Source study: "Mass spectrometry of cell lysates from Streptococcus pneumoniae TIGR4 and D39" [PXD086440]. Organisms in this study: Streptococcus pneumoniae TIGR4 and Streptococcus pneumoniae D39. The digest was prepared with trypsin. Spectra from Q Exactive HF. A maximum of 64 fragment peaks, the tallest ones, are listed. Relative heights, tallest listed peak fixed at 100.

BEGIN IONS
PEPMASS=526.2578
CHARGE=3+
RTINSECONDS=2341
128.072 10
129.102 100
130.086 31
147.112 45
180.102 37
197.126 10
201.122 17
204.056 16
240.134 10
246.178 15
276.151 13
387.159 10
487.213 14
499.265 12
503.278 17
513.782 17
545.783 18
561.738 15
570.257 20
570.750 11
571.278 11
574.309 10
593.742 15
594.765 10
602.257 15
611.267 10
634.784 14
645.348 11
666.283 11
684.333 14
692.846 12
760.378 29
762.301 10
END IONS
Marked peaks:
m/z 147.11: y1
m/z 246.18: y2
m/z 545.78: y8(2+)
m/z 487.21: b4
m/z 602.26: b9(2+)
m/z 666.28: b10(2+)
m/z 129.10: y1-H2O
m/z 130.09: y1-NH3
m/z 594.77: y9-NH3(2+)
m/z 240.13: b2-NH3
m/z 387.16: b6-NH3(2+)
m/z 593.74: b9-NH3(2+)
Potential peptides:
* KQDDM(ox)RHEFQVK (prob. 90%)
PTMs: oxidation on M5 | Chemical formula: C66H105N21O22S | Calculated mass: 1575.7464 Da | Precursor error: +3.3 ppm | Protein match: UDP-glucose 4-epimerase (cap4J, A0A0H2UNF8) | Stretches of unproven order: K1-D4, M5-F9